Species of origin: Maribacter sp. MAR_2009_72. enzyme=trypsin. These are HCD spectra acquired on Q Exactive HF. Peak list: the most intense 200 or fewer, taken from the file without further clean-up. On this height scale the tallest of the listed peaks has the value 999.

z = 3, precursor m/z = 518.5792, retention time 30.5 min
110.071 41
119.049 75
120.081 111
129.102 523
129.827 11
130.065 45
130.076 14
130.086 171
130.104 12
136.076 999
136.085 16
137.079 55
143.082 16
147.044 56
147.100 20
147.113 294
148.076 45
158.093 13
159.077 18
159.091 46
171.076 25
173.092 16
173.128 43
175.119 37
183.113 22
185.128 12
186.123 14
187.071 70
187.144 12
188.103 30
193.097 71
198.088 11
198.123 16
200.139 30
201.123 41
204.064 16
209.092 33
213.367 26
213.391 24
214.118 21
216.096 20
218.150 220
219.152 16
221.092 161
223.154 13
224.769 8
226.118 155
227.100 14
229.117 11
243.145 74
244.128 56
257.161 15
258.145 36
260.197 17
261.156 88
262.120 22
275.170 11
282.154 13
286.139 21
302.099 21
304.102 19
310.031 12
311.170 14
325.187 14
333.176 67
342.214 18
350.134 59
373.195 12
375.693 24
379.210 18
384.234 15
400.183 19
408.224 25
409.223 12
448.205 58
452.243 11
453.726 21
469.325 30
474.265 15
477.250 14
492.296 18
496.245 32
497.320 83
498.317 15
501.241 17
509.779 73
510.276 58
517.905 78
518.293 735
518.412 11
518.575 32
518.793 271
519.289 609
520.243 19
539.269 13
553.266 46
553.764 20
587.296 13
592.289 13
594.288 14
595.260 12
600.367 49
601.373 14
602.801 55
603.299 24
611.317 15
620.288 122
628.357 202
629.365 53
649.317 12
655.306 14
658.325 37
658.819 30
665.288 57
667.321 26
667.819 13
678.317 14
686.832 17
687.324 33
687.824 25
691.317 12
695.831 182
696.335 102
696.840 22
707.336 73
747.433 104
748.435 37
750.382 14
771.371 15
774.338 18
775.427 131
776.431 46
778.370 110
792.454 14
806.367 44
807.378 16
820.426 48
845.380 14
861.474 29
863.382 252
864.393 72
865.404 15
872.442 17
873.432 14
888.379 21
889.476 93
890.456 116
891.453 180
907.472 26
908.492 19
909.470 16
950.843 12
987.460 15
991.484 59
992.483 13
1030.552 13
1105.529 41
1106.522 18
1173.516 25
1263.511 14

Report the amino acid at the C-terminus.
Lysine, written K.

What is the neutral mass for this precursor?
1552.716 Da. Working: subtract the proton mass 1.00728 from the m/z, then multiply by 3.

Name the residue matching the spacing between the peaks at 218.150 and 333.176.
Difference 115.026, in line with aspartate (D) (residue mass 115.027).

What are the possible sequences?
{"YGEVNKGWTADDAK": "99%"}

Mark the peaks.
immonium Y at 136.076, y1-H2O+ at 129.102, y1+ at 147.113, y8+ at 863.382, y2+ at 218.150, y13++ at 695.831, y1-NH3+ at 130.086, b2+ at 221.092, y6+ at 620.288, y13++ iso1 at 696.335, NK internal at 243.145, y8+ iso1 at 864.393, a2+ at 193.097, GE internal at 187.071, y3+ at 333.176, y9+ at 991.484, b3+ at 350.134, y4+ at 448.205, y11++ at 602.801, immonium Y iso1 at 137.079, immonium W at 159.091, y10++ at 553.266, y7+ at 806.367, y10+ at 1105.529, y2-NH3+ at 201.123, y13-NH3++ at 687.324, p+++ at 518.575, y9++ at 496.245, y2-H2O+ at 200.139, y12++ at 667.321, y13-NH3++ iso1 at 687.824, y11++ iso1 at 603.299, y13++ iso2 at 696.840, ADD internal at 302.099, GEV internal at 286.139, VN internal at 214.118, y10++ iso1 at 553.764, GEVN internal at 400.183, GE-CO internal at 159.077, VNK internal at 342.214, y13-H2O++ at 686.832, TA internal at 173.092, y2+ iso1 at 219.152, KG internal at 186.123, y11-NH3++ at 594.288, y8-H2O+ at 845.380, y12++ iso1 at 667.819, y9+ iso1 at 992.483, EV internal at 229.117

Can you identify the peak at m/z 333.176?
That's y3+ at m/z 333.176, in other words the last 3 residues (DAK), charge 1+.